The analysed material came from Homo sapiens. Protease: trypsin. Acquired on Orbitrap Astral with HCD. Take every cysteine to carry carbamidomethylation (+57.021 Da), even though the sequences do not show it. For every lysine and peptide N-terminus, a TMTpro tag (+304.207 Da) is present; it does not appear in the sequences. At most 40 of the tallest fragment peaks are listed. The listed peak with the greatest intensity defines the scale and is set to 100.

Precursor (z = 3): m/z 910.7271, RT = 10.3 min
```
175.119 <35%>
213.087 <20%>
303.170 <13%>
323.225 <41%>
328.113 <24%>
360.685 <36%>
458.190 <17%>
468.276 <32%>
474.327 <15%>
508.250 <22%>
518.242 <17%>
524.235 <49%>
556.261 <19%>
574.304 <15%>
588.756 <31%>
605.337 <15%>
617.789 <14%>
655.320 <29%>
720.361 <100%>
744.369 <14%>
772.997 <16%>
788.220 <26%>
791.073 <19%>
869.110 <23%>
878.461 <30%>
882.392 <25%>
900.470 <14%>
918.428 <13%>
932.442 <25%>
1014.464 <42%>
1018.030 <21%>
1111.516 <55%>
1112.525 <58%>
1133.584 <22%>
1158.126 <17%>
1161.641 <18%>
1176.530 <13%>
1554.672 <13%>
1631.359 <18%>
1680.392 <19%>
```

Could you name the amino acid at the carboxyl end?
Arginine (R)

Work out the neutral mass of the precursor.
Mass (neutral) 2729.159 Da, computed as (m/z − 1.00728) × 3.

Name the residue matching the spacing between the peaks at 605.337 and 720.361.
The gap is 115.024, which matches aspartate (D), residue mass 115.027.

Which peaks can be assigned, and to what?
175.119 (y1), 508.250 (y4), 655.320 (y5), 1014.464 (y8), 1111.516 (y9), 556.261 (y9^2), 1554.672 (y13), 468.276 (b1), 605.337 (b2), 303.170 (b2^2), 720.361 (b3), 360.685 (b3^2), 932.442 (b5), 524.235 (b6^2), 1176.530 (b7), 588.756 (b7^2), 213.087 (internal-DP), 328.113 (internal-DPD), 1112.525 (y9+i)

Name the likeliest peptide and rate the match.
YHDPDDEPDCAPPFDFAFDR, firm